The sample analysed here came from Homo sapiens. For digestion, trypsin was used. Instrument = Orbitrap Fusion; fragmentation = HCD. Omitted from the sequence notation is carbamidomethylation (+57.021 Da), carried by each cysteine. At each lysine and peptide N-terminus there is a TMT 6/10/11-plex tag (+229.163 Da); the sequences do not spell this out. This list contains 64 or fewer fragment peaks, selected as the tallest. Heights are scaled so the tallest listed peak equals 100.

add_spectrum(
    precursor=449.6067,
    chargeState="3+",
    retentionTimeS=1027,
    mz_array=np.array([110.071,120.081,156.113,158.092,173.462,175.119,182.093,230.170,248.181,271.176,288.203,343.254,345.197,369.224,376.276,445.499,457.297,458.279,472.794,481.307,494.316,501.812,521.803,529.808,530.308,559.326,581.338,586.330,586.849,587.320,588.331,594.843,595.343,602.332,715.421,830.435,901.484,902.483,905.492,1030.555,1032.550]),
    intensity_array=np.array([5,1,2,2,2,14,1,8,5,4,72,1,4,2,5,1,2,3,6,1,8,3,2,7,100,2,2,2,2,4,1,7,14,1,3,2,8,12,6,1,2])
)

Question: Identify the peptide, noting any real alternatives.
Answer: DLEKDIR
Certainty: 0.95
Alternative assignments: none in contention

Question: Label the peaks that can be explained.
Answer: 158.092 = y(1)-NH3; 175.119 = y(1); 230.170 = whole tag; 271.176 = y(2)-NH3; 288.203 = y(2); 345.197 = b(1); 458.279 = b(2); 472.794 = b(4)^2+; 501.812 = y(6)^2+; 530.308 = b(5)^2+; 559.326 = a(3); 586.849 = b(6)^2+; 587.320 = b(3); 602.332 = internal-EKD; 715.421 = internal-LEKD

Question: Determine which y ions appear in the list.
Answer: y1, y2 and y6.

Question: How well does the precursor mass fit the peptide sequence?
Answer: Referenced to the computed m/z of 449.6063, the error is +0.9 ppm.